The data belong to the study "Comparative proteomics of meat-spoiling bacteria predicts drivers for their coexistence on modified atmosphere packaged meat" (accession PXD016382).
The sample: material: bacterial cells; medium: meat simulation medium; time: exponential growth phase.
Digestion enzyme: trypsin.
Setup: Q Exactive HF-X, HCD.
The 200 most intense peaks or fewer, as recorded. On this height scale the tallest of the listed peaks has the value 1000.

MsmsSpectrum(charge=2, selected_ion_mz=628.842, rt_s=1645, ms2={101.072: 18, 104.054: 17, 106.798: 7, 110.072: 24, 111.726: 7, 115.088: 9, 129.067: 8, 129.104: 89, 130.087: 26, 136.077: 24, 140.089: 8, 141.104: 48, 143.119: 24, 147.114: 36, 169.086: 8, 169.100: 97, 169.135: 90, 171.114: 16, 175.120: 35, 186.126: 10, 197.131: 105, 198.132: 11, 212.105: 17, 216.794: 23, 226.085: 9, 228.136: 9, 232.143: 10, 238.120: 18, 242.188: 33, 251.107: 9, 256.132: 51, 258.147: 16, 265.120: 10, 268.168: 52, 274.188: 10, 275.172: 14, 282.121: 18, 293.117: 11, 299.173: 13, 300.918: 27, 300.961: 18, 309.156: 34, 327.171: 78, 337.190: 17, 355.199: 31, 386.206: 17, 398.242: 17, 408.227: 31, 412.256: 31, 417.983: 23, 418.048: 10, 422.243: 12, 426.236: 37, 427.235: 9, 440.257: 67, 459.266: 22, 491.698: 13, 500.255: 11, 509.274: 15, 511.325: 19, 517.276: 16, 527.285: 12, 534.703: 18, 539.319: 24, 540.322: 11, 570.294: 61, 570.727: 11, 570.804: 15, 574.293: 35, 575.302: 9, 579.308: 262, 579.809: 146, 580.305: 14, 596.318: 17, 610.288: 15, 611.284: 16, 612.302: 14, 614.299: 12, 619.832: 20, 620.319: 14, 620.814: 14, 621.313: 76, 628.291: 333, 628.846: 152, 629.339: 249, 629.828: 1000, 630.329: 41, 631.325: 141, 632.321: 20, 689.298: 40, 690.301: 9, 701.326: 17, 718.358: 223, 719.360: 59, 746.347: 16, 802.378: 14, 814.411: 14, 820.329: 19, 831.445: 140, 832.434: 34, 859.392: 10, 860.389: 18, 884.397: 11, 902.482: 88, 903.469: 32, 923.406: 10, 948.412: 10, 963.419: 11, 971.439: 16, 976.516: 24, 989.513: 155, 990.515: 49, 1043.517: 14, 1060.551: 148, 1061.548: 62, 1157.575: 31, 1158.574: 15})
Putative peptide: VPASALSGGNQQK, 0.99
Mods: none
Chemical formula: C52H89N17O19
Monoisotopic mass: 1255.6521 Da
Explained intensity: 49%
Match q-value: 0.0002
Peak labels: 579.308 -> y12++; 718.358 -> y7; 989.513 -> y10; 1060.551 -> y11; 579.809 -> y12++ iso1; 631.325 -> y6; 831.445 -> y8; 197.131 -> b2; 169.100 -> int. PA; 169.135 -> a2; 129.104 -> y1-H2O; 902.482 -> y9; 327.171 -> int. PASA; 440.257 -> int. PASAL; 1061.548 -> y11 iso1; 570.294 -> y12-H2O++; 719.360 -> y7 iso1; 268.168 -> b3; 256.132 -> int. PAS; 990.515 -> y10 iso1; 141.104 -> int. PA-CO; 426.236 -> b5; 147.114 -> y1; 574.293 -> y5; 408.227 -> b5-H2O; 355.199 -> b4; 1157.575 -> y12; 130.087 -> y1-NH3; 539.319 -> b6; 619.832 -> prec-H2O++; 101.072 -> Q immonium; 238.120 -> int. PAS-H2O; 701.326 -> y7-NH3; 398.242 -> a5; 337.190 -> b4-H2O; 386.206 -> y3-NH3; 258.147 -> y2-NH3; 517.276 -> y4; 1158.574 -> y12 iso1; 1043.517 -> y11-NH3; 275.172 -> y2; 580.305 -> y12++ iso2; 620.319 -> prec-NH3++; 620.814 -> prec-NH3++ iso1; 814.411 -> y8-NH3; 527.285 -> int. PASALS; 614.299 -> y6-NH3; 540.322 -> b6 iso1; 500.255 -> y4-NH3; 427.235 -> b5 iso1; 575.302 -> y5 iso1